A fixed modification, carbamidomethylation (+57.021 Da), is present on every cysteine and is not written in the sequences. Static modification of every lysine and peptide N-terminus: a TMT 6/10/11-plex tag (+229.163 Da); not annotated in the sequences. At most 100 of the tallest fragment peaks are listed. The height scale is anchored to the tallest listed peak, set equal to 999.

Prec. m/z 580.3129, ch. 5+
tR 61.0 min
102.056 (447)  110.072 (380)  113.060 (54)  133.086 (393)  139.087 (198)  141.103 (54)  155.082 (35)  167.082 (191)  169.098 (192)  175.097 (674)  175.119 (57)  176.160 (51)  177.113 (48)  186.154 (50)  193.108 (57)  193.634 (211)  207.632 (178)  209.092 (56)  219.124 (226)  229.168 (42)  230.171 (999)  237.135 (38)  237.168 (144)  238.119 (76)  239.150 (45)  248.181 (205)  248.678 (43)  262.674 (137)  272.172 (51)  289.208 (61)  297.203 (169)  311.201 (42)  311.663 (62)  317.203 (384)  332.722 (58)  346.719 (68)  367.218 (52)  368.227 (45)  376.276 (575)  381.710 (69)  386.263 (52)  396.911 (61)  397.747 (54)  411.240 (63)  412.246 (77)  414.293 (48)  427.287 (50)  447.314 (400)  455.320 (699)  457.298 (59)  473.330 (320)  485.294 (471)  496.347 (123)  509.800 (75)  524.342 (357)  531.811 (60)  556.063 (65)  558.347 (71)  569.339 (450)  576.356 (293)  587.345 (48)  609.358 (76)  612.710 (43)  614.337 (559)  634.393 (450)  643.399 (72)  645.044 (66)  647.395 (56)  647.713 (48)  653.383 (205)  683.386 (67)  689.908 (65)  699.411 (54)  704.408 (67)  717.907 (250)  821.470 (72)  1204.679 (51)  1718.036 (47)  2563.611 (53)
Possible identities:
1. SPAEPKS[+79.9663]PAEPKS[+79.9663]PAEAK [0.99]
Formula: C111[13C]16H211N25[15N]4O42P2 | Intensity explained: 45% | Backbone bonds with an ion: 8 of 17 | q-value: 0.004 | Neutral mass: 2896.528 Da | Residues whose order the peaks leave open: P2-A3, P5-E10, P11-P14
Fragment ions: {"imm E": 102.056, "tag ion": 230.171, "a1": 289.208, "b1": 317.203, "y1": 376.276, "a2": 386.263, "y2": 447.314, "a3": 457.298, "b3": 485.294, "y3-H2O": 558.347, "b7-H3PO4 2+": 569.339, "y3": 576.356, "b4": 614.337, "y8-H3PO4 2+": 634.393, "y4": 647.395, "b9-H3PO4 2+": 653.383, "y8 2+": 683.386, "b10-H3PO4 2+": 717.907}

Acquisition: Species sampled: Mus musculus. Conditions of this sample: method: TMT labelled, phosphopeptide enrichment, LC-MS/MS. Digestion enzyme: trypsin. Fragmentation | HCD.